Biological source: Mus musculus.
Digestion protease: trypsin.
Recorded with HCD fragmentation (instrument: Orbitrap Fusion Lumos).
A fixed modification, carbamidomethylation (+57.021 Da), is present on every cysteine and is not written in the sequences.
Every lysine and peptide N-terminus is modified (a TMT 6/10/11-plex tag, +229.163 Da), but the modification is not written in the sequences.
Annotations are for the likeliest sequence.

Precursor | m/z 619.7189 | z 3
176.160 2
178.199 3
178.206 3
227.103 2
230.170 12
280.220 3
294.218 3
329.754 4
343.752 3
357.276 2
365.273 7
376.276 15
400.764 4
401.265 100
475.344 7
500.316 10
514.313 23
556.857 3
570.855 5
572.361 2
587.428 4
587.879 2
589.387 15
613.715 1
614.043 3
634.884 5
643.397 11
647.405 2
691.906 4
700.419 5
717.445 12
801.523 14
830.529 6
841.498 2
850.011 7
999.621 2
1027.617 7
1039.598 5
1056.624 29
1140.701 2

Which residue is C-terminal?
Lysine, K.

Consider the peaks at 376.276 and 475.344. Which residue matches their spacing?
The gap comes to 99.068. The residue that fits is valine (V), residue mass 99.068.

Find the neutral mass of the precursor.
Computed: 1856.135 Da. Method: (m/z − 1.00728) × 3.

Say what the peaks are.
* 230.170 = whole tag
* 294.218 = b1^2
* 343.752 = b2^2
* 376.276 = y1
* 401.265 = b3^2
* 475.344 = y2
* 587.428 = b1
* 613.715 = precursor-18^3
* 614.043 = precursor-17^3
* 691.906 = b8^2
* 801.523 = b3
* 1039.598 = y7-17
* 1056.624 = y7

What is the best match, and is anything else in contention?
* KVDVYGYVVK (confidence 95%)